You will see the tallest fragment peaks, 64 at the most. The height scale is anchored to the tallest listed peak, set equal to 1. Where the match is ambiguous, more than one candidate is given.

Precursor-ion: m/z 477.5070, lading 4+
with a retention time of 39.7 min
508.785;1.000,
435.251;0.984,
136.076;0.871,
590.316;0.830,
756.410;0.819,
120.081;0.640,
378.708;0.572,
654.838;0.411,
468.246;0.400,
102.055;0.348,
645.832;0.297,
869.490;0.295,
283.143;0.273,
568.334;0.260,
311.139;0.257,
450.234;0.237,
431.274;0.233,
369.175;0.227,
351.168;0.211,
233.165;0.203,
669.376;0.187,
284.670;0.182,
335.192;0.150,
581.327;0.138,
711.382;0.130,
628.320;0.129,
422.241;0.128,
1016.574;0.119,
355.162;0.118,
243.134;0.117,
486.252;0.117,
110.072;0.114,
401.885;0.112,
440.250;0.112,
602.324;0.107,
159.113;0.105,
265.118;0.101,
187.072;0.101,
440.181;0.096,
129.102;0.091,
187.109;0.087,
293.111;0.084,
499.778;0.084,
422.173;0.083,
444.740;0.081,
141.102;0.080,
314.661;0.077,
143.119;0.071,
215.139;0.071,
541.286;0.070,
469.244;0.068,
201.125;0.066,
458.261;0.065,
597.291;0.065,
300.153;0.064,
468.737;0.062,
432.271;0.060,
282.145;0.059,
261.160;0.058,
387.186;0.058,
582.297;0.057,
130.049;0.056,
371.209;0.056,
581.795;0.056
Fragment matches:
a1	102.055
Imm-H	110.072
Imm-F	120.081
y1-H2O	129.102
Imm-Y	136.076
internal SV-CO	159.113
b2	187.072
internal SV	187.109
internal LS	201.125
internal LE-CO	215.139
internal FI-CO	233.165
internal LE	243.134
internal FI	261.160
internal EY-CO	265.118
b3-H2O	282.145
internal YF-CO	283.143
y5++	284.670
internal EY	293.111
b3	300.153
internal YF	311.139
y6++	335.192
b4-H2O	369.175
y7++	378.708
b4	387.186
internal EYF-H2O	422.173
y4	431.274
y8++	435.251
internal EYF	440.181
a5	458.261
b5-H2O	468.246
b5	486.252
y9-H2O++	499.778
y9++	508.785
y5	568.334
b6-H2O	581.327
y10-NH3++	581.795
y10-NH3++ M+1	582.297
y10++	590.316
y11-H2O++	645.832
y11++	654.838
y6	669.376
y12++	711.382
y7	756.410
y8	869.490
y9	1016.574
First choice: EGLSVLEYFISTHGARK (99%)
PTMs: none
Calculated monoisotopic mass: 1905.9949 Da
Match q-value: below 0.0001
Taxon: Akkermansia muciniphila
Precursor neutral mass: 1905.999 Da
Order not fixed by the main ion series: E1-G2, G14-K17

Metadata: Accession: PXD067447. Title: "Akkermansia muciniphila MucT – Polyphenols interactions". Species: Akkermansia muciniphila ATCC BAA-835. Sample conditions: strain: MucT (ATCC BAA-835); material: cells; medium: basal medium; treatment: vehicle control; time: 21 h. enzyme=trypsin. Instrument and fragmentation method: Orbitrap Exploris 480, HCD.